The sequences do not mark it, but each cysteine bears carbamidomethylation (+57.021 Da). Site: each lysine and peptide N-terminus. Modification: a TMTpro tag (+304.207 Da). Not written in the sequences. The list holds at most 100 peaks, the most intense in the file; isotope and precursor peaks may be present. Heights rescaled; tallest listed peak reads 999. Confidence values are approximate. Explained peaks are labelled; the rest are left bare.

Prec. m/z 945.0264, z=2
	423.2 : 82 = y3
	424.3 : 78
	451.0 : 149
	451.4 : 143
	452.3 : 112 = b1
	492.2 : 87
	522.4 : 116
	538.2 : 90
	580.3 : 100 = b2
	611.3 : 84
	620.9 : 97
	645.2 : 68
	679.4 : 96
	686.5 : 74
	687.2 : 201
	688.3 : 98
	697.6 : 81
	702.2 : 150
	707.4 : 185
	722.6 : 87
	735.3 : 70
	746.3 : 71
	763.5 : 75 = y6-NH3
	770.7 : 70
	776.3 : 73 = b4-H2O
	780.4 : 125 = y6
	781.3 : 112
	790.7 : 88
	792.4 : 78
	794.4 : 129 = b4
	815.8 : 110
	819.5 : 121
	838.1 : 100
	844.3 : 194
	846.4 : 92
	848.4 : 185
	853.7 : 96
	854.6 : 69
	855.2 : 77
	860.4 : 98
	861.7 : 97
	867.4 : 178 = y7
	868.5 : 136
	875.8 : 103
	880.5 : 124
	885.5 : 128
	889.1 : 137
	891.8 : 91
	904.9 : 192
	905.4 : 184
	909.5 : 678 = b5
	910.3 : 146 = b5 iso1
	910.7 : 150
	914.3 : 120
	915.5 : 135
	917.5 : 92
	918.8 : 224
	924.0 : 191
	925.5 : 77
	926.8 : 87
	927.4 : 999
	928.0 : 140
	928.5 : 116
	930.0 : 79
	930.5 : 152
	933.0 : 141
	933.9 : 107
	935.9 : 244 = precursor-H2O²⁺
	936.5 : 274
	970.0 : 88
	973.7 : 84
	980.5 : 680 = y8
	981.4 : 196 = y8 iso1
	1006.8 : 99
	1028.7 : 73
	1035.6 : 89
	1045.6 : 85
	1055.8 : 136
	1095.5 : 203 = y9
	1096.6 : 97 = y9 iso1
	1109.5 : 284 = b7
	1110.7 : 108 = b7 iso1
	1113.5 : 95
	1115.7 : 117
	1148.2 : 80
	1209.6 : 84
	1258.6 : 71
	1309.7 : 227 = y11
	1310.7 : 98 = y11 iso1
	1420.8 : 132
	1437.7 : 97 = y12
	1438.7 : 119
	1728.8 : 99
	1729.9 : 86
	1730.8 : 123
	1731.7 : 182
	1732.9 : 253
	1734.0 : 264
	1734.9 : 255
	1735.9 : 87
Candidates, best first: {"FQTIDLSPFLFTR": 0.99}
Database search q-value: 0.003
From protein: FAD-dependent oxidoreductase domain-containing protein 1 (FOXRED1, Q96CU9)
Precursor neutral mass: 1888.038 Da
Residues the ladder does not order: T3-I4, P8-L10, F11-R13

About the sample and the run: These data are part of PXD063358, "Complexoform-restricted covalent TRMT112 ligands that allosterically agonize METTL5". The biological material was derived from Homo sapiens. Conditions of this sample: strain: Ramos; material: cells; extract: streptavidin enrichment of probe-labelled proteins (protein-directed ABPP); method: TMT multiplex, MS3, Orbitrap; multiplexed conditions: DMSO or competitors FWG-1A, FWG-1B, FWG-2A, FWG-2B (50 µM, 3 h) followed by alkyne probes FWG-3A, FWG-3B, FWG-4A, FWG-4B (10 µM, 1 h); fraction: 05. Proteins were proteolysed with trypsin. Note that fragmentation was by CID. Expect fragment mass errors of up to 0.5 m/z.